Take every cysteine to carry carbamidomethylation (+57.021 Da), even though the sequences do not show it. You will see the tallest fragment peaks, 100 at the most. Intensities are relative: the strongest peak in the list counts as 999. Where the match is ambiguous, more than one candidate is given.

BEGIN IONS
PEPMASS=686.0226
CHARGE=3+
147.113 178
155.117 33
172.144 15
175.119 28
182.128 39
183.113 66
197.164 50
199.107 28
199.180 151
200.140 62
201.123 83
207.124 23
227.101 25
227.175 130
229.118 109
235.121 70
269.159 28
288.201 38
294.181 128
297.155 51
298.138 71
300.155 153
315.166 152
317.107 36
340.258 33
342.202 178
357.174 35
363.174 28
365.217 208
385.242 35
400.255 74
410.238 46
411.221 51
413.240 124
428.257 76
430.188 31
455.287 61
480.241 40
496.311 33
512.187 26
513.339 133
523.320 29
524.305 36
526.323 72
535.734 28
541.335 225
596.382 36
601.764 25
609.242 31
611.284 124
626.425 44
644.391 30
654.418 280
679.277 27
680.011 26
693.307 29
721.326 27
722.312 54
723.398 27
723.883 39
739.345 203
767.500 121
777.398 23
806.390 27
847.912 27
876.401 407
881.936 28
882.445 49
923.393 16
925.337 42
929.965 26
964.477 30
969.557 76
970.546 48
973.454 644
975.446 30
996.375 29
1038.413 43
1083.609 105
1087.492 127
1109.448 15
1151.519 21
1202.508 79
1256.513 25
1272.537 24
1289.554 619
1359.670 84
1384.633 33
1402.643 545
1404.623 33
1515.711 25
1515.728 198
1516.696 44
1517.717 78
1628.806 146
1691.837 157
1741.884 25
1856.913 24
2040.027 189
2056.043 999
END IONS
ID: KADLLIISDNPHQMDAFK, almost certain
Modifications: none | Formula: C91H146N24O28S | Monoisotopic mass: 2055.0459 Da | Error: +0.0 ppm | Cleavages seen: 17 of 17 | Observed mass: 2055.046 Da | Order not shown by the fragments: none
Interpreted peaks: y1 at 147.11, y2 at 294.18, y3 at 365.22, y3(2+) at 183.11, y4 at 480.24, y5 at 611.28, y6 at 739.35, y7 at 876.40, y8 at 973.45, y9 at 1087.49, y10 at 1202.51, y10(2+) at 601.76, y11 at 1289.55, y12 at 1402.64, y13 at 1515.73, y14 at 1628.81, y15 at 1741.88, y16 at 1856.91, y17(2+) at 964.48, b2 at 200.14, b3 at 315.17, b4 at 428.26, b5 at 541.34, b6 at 654.42, b7 at 767.50, b9 at 969.56, b10 at 1083.61, b13(2+) at 723.40, b15 at 1691.84, b16(2+) at 881.94, y6-H2O at 721.33, y6-NH3 at 722.31, y7-NH3(2+) at 430.19, y9-NH3(2+) at 535.73, y11-NH3 at 1272.54, y12-H2O at 1384.63, y12-NH3(2+) at 693.31, y14-NH3(2+) at 806.39, b2-H2O at 182.13, b3-H2O at 297.16, b3-NH3 at 298.14, b4-H2O at 410.24, b4-NH3 at 411.22, b5-H2O at 523.32, b5-NH3 at 524.31, a2 at 172.14, a4 at 400.26, a5 at 513.34, a6 at 626.43, prec-H2O(3+) at 680.01, prec at 2056.04, int(LL-CO) at 199.18, int(IS) at 201.12, int(LL) at 227.18, int(DL) at 229.12, int(ADL) at 300.16, int(SDN) at 317.11, int(LLI) at 340.26, int(DLL) at 342.20, int(PHQ) at 363.17, int(ADLL) at 413.24, int(DLLI) at 455.29, int(PHQMD) at 609.24, b16(2+)+i at 882.45

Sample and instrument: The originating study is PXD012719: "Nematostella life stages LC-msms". The specimen is from Nematostella vectensis. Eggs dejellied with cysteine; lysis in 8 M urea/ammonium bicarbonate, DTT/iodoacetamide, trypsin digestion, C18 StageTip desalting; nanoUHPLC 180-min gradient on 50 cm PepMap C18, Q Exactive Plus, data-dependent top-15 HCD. For digestion, trypsin was used. Fragment m/z values are singly charged equivalents where a charge could be assigned, and as recorded otherwise.